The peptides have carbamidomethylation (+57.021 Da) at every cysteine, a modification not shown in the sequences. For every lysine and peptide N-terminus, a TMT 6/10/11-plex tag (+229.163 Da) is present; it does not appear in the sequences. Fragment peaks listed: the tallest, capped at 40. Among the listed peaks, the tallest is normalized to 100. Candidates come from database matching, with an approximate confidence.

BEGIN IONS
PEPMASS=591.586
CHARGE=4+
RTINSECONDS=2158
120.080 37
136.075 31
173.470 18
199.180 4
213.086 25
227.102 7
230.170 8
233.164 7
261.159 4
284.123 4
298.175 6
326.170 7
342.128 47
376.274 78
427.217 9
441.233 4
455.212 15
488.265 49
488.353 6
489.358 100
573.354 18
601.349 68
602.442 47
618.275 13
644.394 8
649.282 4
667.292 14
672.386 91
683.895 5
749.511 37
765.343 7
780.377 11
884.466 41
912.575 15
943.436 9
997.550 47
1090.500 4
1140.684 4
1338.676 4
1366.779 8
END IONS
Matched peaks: y1+ at 376.274, y2+ at 489.358, y3+ at 602.442, y4+ at 749.511, y5+ at 912.575, y7+ at 1140.684, y9+ at 1366.779, y9++ at 683.895, b3+ at 488.265, b4+ at 601.349, b5+ at 672.386, b7+ at 884.466, b8+ at 997.550, b11+ at 1338.676, a4+ at 573.354, a5+ at 644.394, int PD at 213.086, int PE at 227.102, int FL-CO at 233.164, int FL at 261.159, int APD at 284.123, int PDI at 326.170, int PED at 342.128, int DIPE at 455.212, int PEDLY at 618.275, int PDIPED at 667.292, int PEDLYF at 765.343, immonium F at 120.080, immonium Y at 136.075, tag ion at 230.170
First choice: SNGLAPDIPEDLYFLIK, probability 99%
Chemical formula: C105[13C]8H177N21[15N]2O31; Calculated mass: 2362.3190 Da; Explained intensity: 92%; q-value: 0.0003; Protein match: 40S ribosomal protein S13-like protein (CTHT_0003530, G0RZM9); Location: 77-93; Neutral mass: 2362.315 Da; Order not fixed by the main ion series: S1-G3, P6-D7, P9-E10

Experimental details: Organism: Thermochaetoides thermophila. Sample conditions: strain: CGMCC 3.17990; material: mycelium; medium: CCM medium; time: 3 days growth; temperature: 30, 50 and 55 °C mixed in one TMT set; fraction: 6. Peptides were produced with trypsin as the protease. MS/MS on Q Exactive Plus, fragmentation by HCD.